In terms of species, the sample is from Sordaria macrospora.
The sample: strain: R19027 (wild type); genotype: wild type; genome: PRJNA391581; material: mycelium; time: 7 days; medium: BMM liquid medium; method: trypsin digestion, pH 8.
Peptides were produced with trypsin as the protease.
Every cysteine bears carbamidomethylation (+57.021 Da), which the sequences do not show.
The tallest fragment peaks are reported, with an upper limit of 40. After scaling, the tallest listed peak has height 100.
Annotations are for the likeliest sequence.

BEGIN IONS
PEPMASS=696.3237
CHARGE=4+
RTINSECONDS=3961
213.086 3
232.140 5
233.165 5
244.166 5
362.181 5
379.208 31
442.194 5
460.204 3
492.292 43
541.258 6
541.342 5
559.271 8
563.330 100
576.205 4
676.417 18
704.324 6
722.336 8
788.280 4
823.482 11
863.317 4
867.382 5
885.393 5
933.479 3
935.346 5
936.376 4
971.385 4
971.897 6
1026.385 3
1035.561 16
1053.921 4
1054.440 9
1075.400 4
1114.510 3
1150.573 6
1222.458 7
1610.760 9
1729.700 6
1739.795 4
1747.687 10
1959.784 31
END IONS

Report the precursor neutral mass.
Computed: 2781.266 Da. Method: (m/z − 1.00728) × 4.

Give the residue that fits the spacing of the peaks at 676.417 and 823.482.
The gap comes to 147.065. The residue that fits is phenylalanine (F), residue mass 147.068.

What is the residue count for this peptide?
The peptide is 24 residues long.

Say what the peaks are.
213.086: internal DP, 232.140: y2, 362.181: y3-NH3, 379.208: y3, 442.194: b4-H2O, 460.204: b4, 492.292: y4, 541.258: b5-H2O, 559.271: b5, 563.330: y5, 676.417: y6, 704.324: b6-H2O, 722.336: b6, 823.482: y7, 867.382: b7-H2O, 885.393: b7, 971.385: b17-H2O²⁺, 1035.561: y9, 1610.760: y14, 1729.700: b15-H2O, 1739.795: y15, 1959.784: b17

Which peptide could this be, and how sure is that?
ESKDVYYSAEGCDKDPDFIAIFGR, almost certain, 99%

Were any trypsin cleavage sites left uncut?
Count: 2. Location: after K3 and K14.

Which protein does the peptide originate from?
Uncharacterized protein (SMACR_05495, A0A8S8ZTU5), residues 182 to 205.

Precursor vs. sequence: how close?
Calculated m/z 696.3221 implies an error of +2.3 ppm.

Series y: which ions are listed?
y2, y3, y4, y5, y6, y7, y9, y14 and y15.